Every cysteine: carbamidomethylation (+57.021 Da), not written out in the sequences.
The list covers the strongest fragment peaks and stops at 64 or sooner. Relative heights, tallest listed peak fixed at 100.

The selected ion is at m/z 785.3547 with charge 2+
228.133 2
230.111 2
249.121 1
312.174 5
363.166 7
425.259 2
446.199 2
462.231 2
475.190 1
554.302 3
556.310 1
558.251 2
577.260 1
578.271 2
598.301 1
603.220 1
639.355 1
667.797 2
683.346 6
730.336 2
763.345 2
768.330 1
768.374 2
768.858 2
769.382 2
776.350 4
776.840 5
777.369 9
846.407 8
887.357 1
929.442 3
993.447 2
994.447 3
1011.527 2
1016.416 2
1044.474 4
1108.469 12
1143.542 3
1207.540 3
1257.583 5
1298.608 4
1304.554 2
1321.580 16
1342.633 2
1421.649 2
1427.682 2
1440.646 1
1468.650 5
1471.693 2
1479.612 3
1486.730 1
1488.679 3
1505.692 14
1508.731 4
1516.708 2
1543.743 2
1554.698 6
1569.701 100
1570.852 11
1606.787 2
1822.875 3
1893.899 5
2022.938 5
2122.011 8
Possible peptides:
  TFNVDM[Oxidation]YEEIHR [0.99]
Mods: oxidation on M6 | Intensity explained: 61% | Cleavages seen: 10 of 11 | Protein match: COP9 signalosome complex subunit 1 (Gps1, Q99LD4) | Residues: 69-80 | Protein's organism: Mus musculus | Precursor neutral mass: 1568.695 Da | Order not shown by the fragments: H11-R12
Assignments:
mz,ion
249.12,b2
312.17,y2
363.17,b3
425.26,y3
462.23,b4
554.30,y4
577.26,b5
683.35,y5
776.35,precursor-H2O(2+)
776.84,precursor-NH3(2+)
846.41,y6
887.36,b7
929.44,y7-CH4SO
993.45,y7
1044.47,y8-CH4SO
1108.47,y8
1143.54,y9-CH4SO
1207.54,y9
1257.58,y10-CH4SO
1304.55,y10-NH3
1321.58,y10
1468.65,y11
1569.70,precursor

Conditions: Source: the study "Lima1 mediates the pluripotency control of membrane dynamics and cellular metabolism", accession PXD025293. Organism: Mus musculus. The digesting enzyme was trypsin. Mass spectrometer used: timsTOF Pro. Charge deconvolution was applied to those fragments whose charge was readable.